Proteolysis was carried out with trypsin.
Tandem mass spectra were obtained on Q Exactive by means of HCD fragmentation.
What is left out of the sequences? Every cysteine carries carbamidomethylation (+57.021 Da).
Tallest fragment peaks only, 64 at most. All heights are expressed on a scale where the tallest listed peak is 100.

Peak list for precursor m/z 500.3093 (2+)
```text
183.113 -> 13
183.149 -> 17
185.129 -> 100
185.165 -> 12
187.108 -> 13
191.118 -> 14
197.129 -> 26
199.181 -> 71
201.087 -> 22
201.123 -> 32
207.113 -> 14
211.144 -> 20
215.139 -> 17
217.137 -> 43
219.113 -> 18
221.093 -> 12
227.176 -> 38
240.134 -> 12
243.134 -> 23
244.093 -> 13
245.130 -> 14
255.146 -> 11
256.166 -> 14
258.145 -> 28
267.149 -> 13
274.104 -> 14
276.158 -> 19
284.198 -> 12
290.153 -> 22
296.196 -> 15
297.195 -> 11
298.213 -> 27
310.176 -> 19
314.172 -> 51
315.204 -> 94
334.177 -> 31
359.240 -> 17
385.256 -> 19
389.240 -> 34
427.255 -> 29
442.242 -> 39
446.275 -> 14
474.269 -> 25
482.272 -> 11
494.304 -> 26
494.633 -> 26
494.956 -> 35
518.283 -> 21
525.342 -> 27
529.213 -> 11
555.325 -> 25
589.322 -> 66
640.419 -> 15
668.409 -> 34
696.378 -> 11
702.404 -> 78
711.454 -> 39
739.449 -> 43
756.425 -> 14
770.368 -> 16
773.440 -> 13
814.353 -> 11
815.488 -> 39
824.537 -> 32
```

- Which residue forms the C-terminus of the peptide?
  K (lysine).

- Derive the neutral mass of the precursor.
  Computed: 998.604 Da. Method: (m/z − 1.00728) × 2.

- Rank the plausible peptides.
  ALILAELEK, 99%

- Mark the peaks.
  {"276.16": "y2", "389.24": "y3", "518.28": "y4", "589.32": "y5", "702.40": "y6", "815.49": "y7", "185.13": "b2", "298.21": "b3", "258.15": "y2-H2O", "314.17": "internal LAE", "427.26": "internal ILAE"}

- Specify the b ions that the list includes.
  b2 and b3.